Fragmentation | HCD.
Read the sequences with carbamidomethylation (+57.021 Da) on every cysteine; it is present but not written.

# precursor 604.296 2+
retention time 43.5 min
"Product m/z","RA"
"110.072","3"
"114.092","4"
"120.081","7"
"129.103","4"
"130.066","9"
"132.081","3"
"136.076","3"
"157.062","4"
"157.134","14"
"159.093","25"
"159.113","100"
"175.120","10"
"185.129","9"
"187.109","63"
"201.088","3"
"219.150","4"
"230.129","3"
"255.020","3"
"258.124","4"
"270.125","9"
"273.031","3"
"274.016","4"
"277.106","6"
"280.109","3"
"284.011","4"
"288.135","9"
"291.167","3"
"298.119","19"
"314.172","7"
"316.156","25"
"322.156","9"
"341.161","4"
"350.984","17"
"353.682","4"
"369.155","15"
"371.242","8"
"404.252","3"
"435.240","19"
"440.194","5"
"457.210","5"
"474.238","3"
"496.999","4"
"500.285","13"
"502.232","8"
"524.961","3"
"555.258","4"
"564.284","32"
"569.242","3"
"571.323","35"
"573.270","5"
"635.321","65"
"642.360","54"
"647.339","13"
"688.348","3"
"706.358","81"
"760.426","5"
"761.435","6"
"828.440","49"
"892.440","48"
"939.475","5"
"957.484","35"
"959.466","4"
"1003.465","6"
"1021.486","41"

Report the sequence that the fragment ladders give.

The precursor has m/z 604.296 and charge 2+, which gives a neutral mass of 1206.577 Da.

y ions in order from the C-terminus, measured from water plus a proton (19.018):
y1 175.120: +156.102 = R
y2 322.156: +147.036 = M(+15.99)
y3 435.240: +113.084 = L/I
y4 564.284: +129.044 = E
y5 635.321: +71.037 = A
y6 706.358: +71.037 = A
y7 892.440: +186.082 = W
y8 1021.486: +129.046 = E
Step from the last y ion to MH+: 186.10 = possibly W, or S + V (order not shown)

Here is the b series, read from the N-terminus and starting from a proton (1.007):
b2 187.109: +186.102 = possibly S + V (order not shown)
b3 316.156: +129.047 = E
b4 502.232: +186.076 = W
b5 573.270: +71.038 = A

Combined: [186.102 Da]EWAAELM(ox)R. These steps give only the mass of each gap. I and L are not distinguished.

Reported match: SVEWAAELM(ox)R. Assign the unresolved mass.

The gap of 186.102 is SV, calculated 186.100.
Total: 1206.570 Da calculated, 1206.577 Da from the precursor.

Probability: 99%
Annotation:
y_1 +R	175.120
y_2 +M(ox)	322.156
y_3 +L	435.240
y_4 +E	564.284
y_5 +A	635.321
y_6 +A	706.358
y_6^2	353.682
y_7 +W	892.440
y_8 +E	1021.486
b_2 +SV	187.109
b_3 +E	316.156
b_4 +W	502.232
b_5 +A	573.270
y_3-CH4SO	371.242
y_4-CH4SO	500.285
y_5-CH4SO	571.323
y_6-CH4SO	642.360
y_6-H2O	688.348
y_7-CH4SO	828.440
y_8-CH4SO	957.484
y_8-H2O	1003.465
b_5-H2O	555.258
a_2	159.113
a_4	474.238
int AE	201.088
int WA-CO	230.129
int WA	258.124
int AEL	314.172
imm W	159.093